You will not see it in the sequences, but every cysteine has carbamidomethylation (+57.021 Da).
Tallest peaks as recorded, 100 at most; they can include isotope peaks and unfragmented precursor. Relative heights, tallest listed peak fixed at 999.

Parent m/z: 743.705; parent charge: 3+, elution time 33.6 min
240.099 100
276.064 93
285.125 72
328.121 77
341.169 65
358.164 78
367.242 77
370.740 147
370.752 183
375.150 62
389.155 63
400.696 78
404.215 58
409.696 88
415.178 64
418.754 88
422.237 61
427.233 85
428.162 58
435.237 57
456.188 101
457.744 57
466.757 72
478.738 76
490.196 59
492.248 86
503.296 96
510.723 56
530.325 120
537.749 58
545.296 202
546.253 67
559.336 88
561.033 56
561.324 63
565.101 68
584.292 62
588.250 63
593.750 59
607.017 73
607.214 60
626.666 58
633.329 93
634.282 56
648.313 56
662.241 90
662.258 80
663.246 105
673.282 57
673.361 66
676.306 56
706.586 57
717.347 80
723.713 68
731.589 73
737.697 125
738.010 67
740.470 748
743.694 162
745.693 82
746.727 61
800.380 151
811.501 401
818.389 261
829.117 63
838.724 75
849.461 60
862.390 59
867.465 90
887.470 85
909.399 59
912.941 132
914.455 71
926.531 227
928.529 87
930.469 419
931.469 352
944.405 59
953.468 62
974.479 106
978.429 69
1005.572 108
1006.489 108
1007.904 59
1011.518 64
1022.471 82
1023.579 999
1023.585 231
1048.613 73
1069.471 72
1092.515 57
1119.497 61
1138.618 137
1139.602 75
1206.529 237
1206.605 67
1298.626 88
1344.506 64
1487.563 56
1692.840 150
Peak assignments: 530.325 y4, 740.470 y6, 370.740 y6^2+, 811.501 y7, 926.531 y8, 1023.585 y9, 1138.618 y10, 1298.626 y11, 545.296 b5, 717.347 b7, 818.389 b8, 409.696 b8^2+, 546.253 b10^2+, 1206.529 b11, 1005.572 y9-H2O, 503.296 y9-H2O^2+, 584.292 b6-H2O, 800.380 b8-H2O, 400.696 b8-H2O^2+, 914.455 b9-NH3, 537.749 b10-NH3^2+, 737.697 precursor-H2O^3+, 375.150 internal-TTGD, 490.196 internal-DTLC
Suggested sequence: KDVTTGDTLCDPDAPIILER (0.99)
PTMs: only the fixed ones
Calculated mass: 2228.0995 Da
Explained intensity: 35%
Precursor neutral mass: 2228.093 Da
Stretches of unproven order: K1-T5, G6-D7, P15-I16, I17-R20

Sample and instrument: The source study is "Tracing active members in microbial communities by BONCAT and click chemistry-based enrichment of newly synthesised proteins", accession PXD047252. Organisms in this study: Saccharomyces cerevisiae and Escherichia coli str. K-12 substr. W3110. Sample details: extract: newly synthesised protein eluate (amino acid-blocked streptavidin beads). Protease: trypsin. Acquisition was done on Bruker Daltonics timsTOF series.